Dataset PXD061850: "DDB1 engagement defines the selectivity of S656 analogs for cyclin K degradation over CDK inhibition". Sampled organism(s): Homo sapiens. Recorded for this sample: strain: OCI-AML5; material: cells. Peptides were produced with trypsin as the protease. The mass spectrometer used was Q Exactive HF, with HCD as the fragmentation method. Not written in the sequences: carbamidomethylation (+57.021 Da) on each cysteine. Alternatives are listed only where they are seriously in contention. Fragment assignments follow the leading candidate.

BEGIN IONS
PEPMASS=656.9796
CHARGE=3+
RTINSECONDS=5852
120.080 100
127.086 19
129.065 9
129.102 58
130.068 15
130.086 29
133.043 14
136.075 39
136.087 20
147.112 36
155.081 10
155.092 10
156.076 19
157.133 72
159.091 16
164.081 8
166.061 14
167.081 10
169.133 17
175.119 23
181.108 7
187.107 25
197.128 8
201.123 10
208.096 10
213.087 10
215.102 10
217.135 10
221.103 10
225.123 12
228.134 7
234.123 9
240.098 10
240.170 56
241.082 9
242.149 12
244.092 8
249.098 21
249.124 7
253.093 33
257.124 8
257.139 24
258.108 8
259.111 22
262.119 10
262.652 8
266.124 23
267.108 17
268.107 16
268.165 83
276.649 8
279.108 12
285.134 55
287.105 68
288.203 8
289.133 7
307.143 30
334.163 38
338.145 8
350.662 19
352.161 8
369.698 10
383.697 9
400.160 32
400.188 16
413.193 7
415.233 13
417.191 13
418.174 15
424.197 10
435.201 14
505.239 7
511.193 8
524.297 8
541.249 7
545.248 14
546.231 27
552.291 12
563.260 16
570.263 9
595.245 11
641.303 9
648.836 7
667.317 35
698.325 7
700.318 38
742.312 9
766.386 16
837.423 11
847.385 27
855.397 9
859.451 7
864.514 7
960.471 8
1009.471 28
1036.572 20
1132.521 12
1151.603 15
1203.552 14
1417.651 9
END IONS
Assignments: 175.119 y1; 700.318 y13^2+; 570.263 b5; 667.317 b6; 334.163 b6^2+; 413.193 b8^2+; 415.233 y3-NH3; 133.043 Imm-C(cam)
Possible sequences:
  KSPCPPTGGTHDQSSKER	speculative, 35%
Observed mass: 1967.917 Da